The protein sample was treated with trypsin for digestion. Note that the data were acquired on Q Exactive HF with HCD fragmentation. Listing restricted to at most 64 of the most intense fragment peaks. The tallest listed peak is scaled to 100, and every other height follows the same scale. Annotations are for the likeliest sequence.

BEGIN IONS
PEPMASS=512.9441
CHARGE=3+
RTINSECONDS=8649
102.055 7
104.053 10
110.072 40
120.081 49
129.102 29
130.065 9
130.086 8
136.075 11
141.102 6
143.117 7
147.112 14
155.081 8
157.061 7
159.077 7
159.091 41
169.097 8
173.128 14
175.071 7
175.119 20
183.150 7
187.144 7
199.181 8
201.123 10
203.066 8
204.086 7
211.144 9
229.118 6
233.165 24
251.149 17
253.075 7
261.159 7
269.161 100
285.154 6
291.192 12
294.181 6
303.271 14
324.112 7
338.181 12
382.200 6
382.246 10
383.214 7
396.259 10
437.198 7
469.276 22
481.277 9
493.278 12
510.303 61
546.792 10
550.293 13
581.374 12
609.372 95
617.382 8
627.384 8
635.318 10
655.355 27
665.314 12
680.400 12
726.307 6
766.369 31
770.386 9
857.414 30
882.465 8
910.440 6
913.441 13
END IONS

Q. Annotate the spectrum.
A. 269.161 y2; 382.246 y3; 469.276 y4; 655.355 y5; 770.386 y6; 857.414 y7; 396.259 b4; 510.303 b5; 609.372 b6; 680.400 b7; 882.465 b9; 251.149 y2-H2O; 910.440 y8-H2O; 493.278 b5-NH3; 581.374 a6; 155.081 int. PG; 159.077 int. AS; 173.128 int. SI-CO; 175.071 int. SD-CO; 201.123 int. SI; 203.066 int. SD; 285.154 int. GIN; 338.181 int. SIH; 481.277 int. PGINV; 110.072 immonium H; 159.091 immonium W

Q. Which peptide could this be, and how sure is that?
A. KPGINVASDWSIHL, very strong

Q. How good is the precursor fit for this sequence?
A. The theoretical m/z is 512.9438, which gives an error of +0.5 ppm.